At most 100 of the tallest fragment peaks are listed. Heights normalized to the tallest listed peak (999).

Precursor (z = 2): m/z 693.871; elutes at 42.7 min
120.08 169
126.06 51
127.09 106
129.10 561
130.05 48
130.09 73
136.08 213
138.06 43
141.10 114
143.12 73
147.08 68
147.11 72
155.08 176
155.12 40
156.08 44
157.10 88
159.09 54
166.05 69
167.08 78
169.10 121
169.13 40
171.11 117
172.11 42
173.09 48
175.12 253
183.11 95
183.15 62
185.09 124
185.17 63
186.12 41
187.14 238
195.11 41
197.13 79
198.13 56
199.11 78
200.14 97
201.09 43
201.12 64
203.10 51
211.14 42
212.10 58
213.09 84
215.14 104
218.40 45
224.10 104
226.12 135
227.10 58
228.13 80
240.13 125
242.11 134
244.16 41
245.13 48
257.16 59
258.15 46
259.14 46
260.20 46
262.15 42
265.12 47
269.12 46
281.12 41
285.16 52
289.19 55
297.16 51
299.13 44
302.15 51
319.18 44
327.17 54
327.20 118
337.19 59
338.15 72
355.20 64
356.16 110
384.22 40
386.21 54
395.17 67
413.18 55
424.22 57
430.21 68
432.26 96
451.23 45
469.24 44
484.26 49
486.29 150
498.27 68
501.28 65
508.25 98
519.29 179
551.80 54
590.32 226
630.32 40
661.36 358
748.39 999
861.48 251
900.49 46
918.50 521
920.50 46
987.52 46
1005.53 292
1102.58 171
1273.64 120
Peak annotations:
175.12: y1 +R
262.15: y2 +S
432.26: y4 +GL
519.29: y5 +S
590.32: y6 +A
661.36: y7 +A
748.39: y8 +S
861.48: y9 +L
918.50: y10 +G
1005.53: y11 +S
1102.58: y12 +P
551.80: y12 2+
1273.64: y15 +GGG
171.11: b2 +IG
228.13: b3 +G
285.16: b4 +G
469.24: b6 +PS
245.13: y2-NH3
501.28: y5-H2O
900.49: y10-H2O
987.52: y11-H2O
451.23: b6-H2O
508.25: b7-H2O
143.12: a2
200.14: a3
257.16: a4
127.09: int. GP-CO
155.08: int. GP
157.10: int. PS-CO
167.08: int. PS-H2O
183.11: int. LS-H2O
185.09: int. PS
201.12: int. LS
212.10: int. GGP
224.10: int. GPS-H2O
240.13: int. SGL-H2O
242.11: int. GPS
258.15: int. SGL
269.12: int. GGGP
299.13: int. GGPS
355.20: int. PSGL
Proposed peptide: IGGGPSGLSAASGLSR
Estimated confidence: 99%
Elemental formula: C57H99N19O21 | Theoretical neutral mass: 1385.7263 Da | Intensity explained: 56% | Backbone bonds with an ion: 14 of 15 | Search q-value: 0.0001 | Termini: one end was not made by the enzyme | Order taken from the database: G13-L14

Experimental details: The sample: material: conidial surface peptides (trypsin shaving); medium: potato dextrose agar. Digestion of the proteins employed trypsin. Analysis was carried out on Q Exactive HF.